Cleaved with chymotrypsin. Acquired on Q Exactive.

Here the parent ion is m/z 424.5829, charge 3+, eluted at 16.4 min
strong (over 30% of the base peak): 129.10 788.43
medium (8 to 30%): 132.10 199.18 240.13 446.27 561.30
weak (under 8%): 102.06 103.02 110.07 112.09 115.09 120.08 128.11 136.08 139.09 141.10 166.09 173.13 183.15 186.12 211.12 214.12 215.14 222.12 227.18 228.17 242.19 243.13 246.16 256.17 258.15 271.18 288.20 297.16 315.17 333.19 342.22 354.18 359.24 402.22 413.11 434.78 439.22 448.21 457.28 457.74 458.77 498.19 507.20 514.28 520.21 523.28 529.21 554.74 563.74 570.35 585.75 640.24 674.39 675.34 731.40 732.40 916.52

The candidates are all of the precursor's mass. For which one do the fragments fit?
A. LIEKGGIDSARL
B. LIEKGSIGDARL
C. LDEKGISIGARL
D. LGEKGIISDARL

Candidate A. Matched b and y fragment ions: 12 for A, 9 for B, 3 for C and 5 for D.

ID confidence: confident
Ion assignments:
788.43: y(8)
199.18: a(2)
446.27: y(4)
561.30: y(5)
132.10: y(1)
458.77: y(9)^2
359.24: y(3)
731.40: y(7)
514.28: y(10)-H2O^2
916.52: y(9)
523.28: y(10)^2
271.18: y(2)-NH3
102.06: imm E
227.18: b(2)
674.39: y(6)
112.09: imm R-NH3
288.20: y(2)
342.22: y(3)-NH3